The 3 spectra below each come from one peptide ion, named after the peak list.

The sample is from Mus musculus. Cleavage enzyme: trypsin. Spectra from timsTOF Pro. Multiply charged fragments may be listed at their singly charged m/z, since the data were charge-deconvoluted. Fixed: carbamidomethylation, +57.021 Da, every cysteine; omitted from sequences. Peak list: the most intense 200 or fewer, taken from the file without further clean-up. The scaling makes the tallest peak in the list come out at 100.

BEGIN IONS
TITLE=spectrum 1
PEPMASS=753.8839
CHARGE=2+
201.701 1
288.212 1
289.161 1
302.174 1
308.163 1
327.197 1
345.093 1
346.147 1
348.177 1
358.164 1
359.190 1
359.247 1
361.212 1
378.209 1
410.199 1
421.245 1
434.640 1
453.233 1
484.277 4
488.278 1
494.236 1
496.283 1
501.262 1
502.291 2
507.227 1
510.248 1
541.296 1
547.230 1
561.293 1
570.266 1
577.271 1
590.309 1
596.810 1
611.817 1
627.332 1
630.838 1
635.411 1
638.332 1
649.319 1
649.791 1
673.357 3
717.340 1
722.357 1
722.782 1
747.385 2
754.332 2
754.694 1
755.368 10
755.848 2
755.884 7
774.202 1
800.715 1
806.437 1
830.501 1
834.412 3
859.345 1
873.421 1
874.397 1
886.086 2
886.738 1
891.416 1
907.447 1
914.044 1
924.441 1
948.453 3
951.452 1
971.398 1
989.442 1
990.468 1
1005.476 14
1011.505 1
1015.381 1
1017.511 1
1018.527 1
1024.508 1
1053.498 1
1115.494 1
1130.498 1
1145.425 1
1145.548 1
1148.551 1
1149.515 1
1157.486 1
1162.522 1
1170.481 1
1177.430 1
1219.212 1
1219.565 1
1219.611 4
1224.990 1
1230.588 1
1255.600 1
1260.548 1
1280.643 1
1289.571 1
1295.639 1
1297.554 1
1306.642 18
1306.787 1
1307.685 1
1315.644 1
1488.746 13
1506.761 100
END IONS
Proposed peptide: SLSK(+86.04)GNSMQEALR
Conf.: high, 90%
Alternatives: n/a
Mass error: +1.6 ppm | Matched intensity: 66%
Assignments: int. SK(+86.04)G = 359.19, y3 = 359.25, b4-H2O = 484.28, y4 = 488.28, y9-H2O²⁺ = 494.24, b4 = 502.29, b9²⁺ = 510.25, b5-H2O = 541.30, b6 = 673.36, y6 = 747.39, y7 = 834.41, b8-H2O = 873.42, b8-NH3 = 874.40, b8 = 891.42, y8 = 948.45, y9 = 1005.48, b10-H2O = 1130.50, b11 = 1219.57, y10 = 1219.61, y11 = 1306.64, b12-NH3 = 1315.64, parent = 1506.76

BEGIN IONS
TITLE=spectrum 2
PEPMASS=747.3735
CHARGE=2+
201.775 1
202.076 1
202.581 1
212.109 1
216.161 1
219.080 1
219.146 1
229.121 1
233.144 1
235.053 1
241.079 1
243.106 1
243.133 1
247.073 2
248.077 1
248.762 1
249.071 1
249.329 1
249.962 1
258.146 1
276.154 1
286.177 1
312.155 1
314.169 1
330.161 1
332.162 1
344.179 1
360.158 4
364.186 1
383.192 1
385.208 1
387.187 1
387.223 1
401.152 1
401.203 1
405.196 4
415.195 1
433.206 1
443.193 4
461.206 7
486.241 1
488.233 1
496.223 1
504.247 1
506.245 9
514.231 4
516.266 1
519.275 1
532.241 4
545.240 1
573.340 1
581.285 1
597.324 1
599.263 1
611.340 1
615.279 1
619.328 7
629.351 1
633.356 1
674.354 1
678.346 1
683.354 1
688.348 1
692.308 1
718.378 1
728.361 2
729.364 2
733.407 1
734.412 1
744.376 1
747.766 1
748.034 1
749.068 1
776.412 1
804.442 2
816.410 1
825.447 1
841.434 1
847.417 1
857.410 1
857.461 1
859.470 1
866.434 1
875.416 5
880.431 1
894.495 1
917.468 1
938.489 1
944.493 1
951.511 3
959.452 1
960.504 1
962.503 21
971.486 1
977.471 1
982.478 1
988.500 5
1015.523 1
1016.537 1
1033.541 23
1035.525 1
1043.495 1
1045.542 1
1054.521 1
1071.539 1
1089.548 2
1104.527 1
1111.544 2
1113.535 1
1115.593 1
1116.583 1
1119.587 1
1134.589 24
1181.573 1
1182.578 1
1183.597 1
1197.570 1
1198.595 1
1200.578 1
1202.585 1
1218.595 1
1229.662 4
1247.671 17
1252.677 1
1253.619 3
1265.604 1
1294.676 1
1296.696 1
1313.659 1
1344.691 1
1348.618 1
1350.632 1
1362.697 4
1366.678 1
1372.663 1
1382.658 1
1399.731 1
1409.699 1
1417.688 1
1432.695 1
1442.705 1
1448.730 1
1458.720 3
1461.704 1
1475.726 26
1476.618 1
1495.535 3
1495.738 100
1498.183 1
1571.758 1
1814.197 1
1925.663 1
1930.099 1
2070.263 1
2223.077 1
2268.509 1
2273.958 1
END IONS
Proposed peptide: MDLTAK(+86.04)ELTEEK
Conf.: high, 85%
Alternatives: n/a
Mass error: -0.4 ppm | Matched intensity: 48%
Assignments: a2 = 219.08, int. EL = 243.13, b2 = 247.07, b2 isotope = 248.08, y2-H2O = 258.15, y2 = 276.15, int. AK(+86.04) = 286.18, a3 = 332.16, int. K(+86.04)E = 344.18, b3 = 360.16, y3-H2O = 387.19, int. TAK(+86.04) = 387.22, int. DLTA = 401.20, y3 = 405.20, b4-H2O = 443.19, b4 = 461.21, b8-NH3²⁺ = 486.24, y4-H2O = 488.23, a5 = 504.25, y4 = 506.25, b5-H2O = 514.23, int. TAK(+86.04)E = 516.27, b5 = 532.24, y5 = 619.33, b6-H2O = 728.36, a7 = 847.42, b7-H2O = 857.41, b7 = 875.42, y7-H2O = 944.49, a8 = 960.50, y7 = 962.50, b8 = 988.50, y8-H2O = 1015.52, y8 = 1033.54, b9-H2O = 1071.54, b9 = 1089.55, y9-H2O = 1116.58, y9 = 1134.59, b10-H2O = 1200.58, b10 = 1218.60, y10-H2O = 1229.66, y10 = 1247.67, y11-H2O = 1344.69, y11 = 1362.70

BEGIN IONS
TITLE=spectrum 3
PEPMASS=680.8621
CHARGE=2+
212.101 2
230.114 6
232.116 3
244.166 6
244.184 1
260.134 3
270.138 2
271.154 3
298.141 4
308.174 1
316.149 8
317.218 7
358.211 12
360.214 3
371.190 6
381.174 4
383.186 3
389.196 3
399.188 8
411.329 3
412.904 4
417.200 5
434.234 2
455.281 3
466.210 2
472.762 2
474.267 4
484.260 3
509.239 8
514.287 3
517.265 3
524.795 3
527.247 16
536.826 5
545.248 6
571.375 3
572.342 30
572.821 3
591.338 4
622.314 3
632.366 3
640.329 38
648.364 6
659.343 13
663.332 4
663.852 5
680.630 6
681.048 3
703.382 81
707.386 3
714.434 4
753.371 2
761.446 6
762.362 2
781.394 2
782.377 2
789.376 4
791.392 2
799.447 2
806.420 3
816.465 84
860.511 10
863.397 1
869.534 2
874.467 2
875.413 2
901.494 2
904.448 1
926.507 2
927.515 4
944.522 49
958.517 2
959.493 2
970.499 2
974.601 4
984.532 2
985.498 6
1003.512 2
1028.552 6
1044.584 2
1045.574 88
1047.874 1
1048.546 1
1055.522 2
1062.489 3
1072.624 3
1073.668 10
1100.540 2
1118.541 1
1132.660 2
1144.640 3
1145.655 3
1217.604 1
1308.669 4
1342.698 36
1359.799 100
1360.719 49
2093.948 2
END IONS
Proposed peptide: ESVTQIMK(+86.04)NPK
Conf.: high, 90%
Alternatives: n/a
Mass error: +2.1 ppm | Matched intensity: 60%
Assignments: int. TQ = 230.11, y2 = 244.17, b3-H2O = 298.14, b3 = 316.15, y3 = 358.21, b4-H2O = 399.19, b4 = 417.20, y7²⁺ = 472.76, y8-H2O²⁺ = 514.29, a5 = 517.27, b5-H2O = 527.25, b5 = 545.25, y4 = 572.34, y9²⁺ = 572.82, b6-H2O = 640.33, y5 = 703.38, b7 = 789.38, y6-NH3 = 799.45, y6 = 816.47, y7-NH3 = 927.52, y7 = 944.52, b8-H2O = 985.50, b8 = 1003.51, y8-NH3 = 1028.55, y8 = 1045.57, b9-NH3 = 1100.54, y9 = 1144.64, parent = 1360.72